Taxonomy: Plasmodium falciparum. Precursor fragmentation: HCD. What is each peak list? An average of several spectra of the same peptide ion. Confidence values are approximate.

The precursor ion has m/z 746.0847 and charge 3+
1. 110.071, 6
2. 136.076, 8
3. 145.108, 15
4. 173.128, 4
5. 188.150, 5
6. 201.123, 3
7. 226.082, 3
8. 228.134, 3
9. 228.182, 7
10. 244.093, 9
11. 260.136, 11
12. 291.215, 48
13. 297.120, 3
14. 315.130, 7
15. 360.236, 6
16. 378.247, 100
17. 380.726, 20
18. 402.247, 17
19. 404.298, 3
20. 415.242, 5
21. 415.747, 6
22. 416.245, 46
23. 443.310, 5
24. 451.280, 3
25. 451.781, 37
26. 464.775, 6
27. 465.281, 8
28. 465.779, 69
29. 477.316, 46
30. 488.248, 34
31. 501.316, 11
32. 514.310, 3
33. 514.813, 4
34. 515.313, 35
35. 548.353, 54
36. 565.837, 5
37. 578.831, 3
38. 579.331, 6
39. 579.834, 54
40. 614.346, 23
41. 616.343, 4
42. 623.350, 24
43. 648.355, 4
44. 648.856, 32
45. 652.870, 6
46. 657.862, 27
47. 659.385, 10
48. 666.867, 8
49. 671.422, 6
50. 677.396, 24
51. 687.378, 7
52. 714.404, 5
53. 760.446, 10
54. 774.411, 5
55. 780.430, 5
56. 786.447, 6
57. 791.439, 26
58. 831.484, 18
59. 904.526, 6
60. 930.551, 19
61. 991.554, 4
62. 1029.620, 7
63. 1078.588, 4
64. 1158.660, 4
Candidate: [iTRAQ4plex]-DIDK[iTRAQ4plex]AVVESSLNEAVSK[iTRAQ4plex] - very high, 99%
Calculated monoisotopic mass: 2235.2324 Da
Intensity explained: 81%
Annotated peaks:
y1 291.215
y2 378.247
y3 477.316
y4 548.353
y5 677.396
y6 791.439
y7 904.526
y8 991.554
y9 1078.588
b1 260.136
b3 488.248
b4 760.446
b4++ 380.726
b5 831.484
b5++ 416.245
b6 930.551
b6++ 465.779
b7 1029.620
b7++ 515.313
b8 1158.660
b8++ 579.834
b9++ 623.350
b10++ 666.867
b12++ 780.430
y2-H2O 360.236
y5-H2O 659.385
y6-NH3 774.411
b9-H2O++ 614.346
b10-H2O++ 657.862
b11-H2O++ 714.404
internal SL-CO 173.128
internal SL 201.123
internal NE-H2O 226.082
internal LN 228.134
internal NE 244.093
internal NEA-H2O 297.120
internal NEA 315.130
internal K[iTRAQ4plex]AV 443.310
internal IDK[iTRAQ4plex] 501.316
cleaved tag 145.108